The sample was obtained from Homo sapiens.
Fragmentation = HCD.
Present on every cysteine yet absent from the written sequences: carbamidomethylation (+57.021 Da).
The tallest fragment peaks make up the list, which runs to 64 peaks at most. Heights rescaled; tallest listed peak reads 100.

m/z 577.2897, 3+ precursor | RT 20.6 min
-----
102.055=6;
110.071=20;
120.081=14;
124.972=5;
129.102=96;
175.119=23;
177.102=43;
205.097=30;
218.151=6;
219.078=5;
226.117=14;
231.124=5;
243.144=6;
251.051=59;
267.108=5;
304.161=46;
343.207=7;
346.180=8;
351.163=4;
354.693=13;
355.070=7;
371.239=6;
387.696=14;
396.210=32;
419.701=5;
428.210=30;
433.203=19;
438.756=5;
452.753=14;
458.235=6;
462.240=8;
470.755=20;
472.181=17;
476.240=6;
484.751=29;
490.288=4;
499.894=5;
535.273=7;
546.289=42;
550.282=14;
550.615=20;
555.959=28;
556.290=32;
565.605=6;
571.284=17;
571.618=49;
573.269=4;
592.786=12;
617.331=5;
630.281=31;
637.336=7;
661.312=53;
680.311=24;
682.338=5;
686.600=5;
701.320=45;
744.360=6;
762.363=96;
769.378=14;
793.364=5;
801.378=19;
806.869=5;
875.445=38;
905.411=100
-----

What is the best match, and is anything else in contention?
KNKHEAM(+15.99)ITDLEER
Probability: 0.99

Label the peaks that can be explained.
m/z 102.055: E immonium
m/z 110.071: H immonium
m/z 175.119: y1
m/z 219.078: internal AM(+15.99)
m/z 226.117: b2-NH3
m/z 243.144: b2
m/z 267.108: internal HE
m/z 304.161: y2
m/z 346.180: b6-NH3 2+
m/z 354.693: b6 2+
m/z 371.239: b3
m/z 419.701: b7-NH3 2+
m/z 428.210: b7 2+
m/z 433.203: y3
m/z 476.240: b8-NH3 2+
m/z 484.751: b8 2+
m/z 490.288: b4-H2O
m/z 535.273: b9 2+
m/z 546.289: y4
m/z 555.959: p-CH4SO 3+
m/z 556.290: p-CH4SO 3+ isotope
m/z 571.284: p-H2O 3+
m/z 571.618: p-NH3 3+
m/z 592.786: b10 2+
m/z 637.336: b5
m/z 661.312: y5
m/z 680.311: y11 2+
m/z 744.360: y12 2+
m/z 762.363: y6
m/z 769.378: y13-CH4SO 2+
m/z 801.378: y13 2+
m/z 875.445: y7

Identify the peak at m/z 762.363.
The peak at m/z 762.363 comes from y6, that is, the last 6 residues (TDLEER), charge 1+.

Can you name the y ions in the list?
y1, y2, y3, y4, y5, y6, y7, y11, y12 and y13.

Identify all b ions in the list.
b2, b3, b5, b6, b7, b8, b9 and b10.

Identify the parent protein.
Myosin-9 (MYH9, P35579), residues 1022 to 1035.